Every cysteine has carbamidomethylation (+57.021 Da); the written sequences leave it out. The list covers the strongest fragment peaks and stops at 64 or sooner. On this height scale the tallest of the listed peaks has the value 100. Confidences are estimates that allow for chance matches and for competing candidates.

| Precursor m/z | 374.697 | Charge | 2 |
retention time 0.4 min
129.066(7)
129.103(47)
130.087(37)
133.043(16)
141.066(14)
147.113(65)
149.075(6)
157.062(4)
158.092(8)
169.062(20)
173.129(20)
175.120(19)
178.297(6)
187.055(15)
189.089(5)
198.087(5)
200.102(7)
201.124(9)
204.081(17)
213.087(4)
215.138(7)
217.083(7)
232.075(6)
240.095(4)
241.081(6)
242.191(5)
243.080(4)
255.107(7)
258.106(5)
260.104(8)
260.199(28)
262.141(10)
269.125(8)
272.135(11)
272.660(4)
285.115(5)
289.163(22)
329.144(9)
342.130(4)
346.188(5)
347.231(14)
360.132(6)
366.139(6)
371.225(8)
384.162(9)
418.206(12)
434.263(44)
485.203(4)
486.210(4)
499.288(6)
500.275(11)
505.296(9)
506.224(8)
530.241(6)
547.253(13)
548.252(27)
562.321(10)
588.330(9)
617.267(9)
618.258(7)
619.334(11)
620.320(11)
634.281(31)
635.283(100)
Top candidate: EGGASSLK, very high
Monoisotopic mass: 747.3763 Da; Explained intensity: 33%; Bonds covered: 7 of 7; Protein match: Interferon regulatory factor 3 (Irf3, P70671); Residues: 374-381; Measured neutral mass: 747.379 Da; Residues whose order the peaks leave open: none
Fragment ions:
mz,ion
129.103,y1-H2O
130.087,y1-NH3
147.113,y1
169.062,b2-H2O
260.199,y2
272.660,y6-H2O 2+
347.231,y3
434.263,y4
505.296,y5
562.321,y6
619.334,y7

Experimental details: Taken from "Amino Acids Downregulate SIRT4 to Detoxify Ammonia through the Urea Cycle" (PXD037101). Organism: Mus musculus. Conditions of this sample: material: liver; extract: carbamyl-lysine peptide immunoenrichment. The proteins underwent trypsin digestion. Recorded with HCD fragmentation (instrument: Orbitrap Fusion Lumos).